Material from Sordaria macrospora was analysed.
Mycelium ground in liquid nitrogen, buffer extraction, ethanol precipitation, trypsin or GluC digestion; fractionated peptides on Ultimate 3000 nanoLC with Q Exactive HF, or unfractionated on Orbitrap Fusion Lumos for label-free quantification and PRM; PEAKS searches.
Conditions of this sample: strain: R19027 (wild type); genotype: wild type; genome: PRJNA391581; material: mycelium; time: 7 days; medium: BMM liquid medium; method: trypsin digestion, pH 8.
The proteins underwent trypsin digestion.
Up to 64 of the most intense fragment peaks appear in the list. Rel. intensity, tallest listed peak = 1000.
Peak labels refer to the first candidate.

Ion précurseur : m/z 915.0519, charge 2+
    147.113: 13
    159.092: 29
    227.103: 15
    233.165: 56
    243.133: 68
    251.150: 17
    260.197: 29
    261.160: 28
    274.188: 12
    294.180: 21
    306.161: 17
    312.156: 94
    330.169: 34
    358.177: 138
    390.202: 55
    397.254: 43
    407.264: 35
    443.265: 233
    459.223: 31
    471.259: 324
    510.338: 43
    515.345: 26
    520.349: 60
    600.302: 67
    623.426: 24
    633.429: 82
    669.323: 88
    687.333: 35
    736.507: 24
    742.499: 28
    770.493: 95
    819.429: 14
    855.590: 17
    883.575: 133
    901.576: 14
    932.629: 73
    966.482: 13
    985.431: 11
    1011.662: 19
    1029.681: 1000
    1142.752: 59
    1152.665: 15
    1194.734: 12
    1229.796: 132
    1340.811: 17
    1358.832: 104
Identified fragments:
147.113  y1
233.165  internal FI-CO
243.133  internal IE
251.150  internal LH
260.197  y2
261.160  internal FI
294.180  internal PPV
358.177  b3
390.202  internal FIE
397.254  y3
407.264  internal LPPV
443.265  a4
471.259  b4
510.338  y4
515.345  y9²⁺
520.349  internal PPVLI
600.302  b5
623.426  y5
633.429  internal PPVLIL
669.323  b6-H2O
687.333  b6
736.507  y6
932.629  y8
1029.681  y9
1142.752  y10
1229.796  y11
1340.811  y12-H2O
1358.832  y12
Hits:
* [Gln->pyro-Glu]-QVFIESLPPVLILHLK	99%
Formula: C90H145N19O21
Precursor mass error: +1.6 ppm
Protein match: ubiquitinyl hydrolase 1 (SMACR_12609, A0A8S8ZXM1)
Taxon: Sordaria macrospora
Neutral mass: 1828.089 Da
Stretches of unproven order: Q1-F3, P9-V10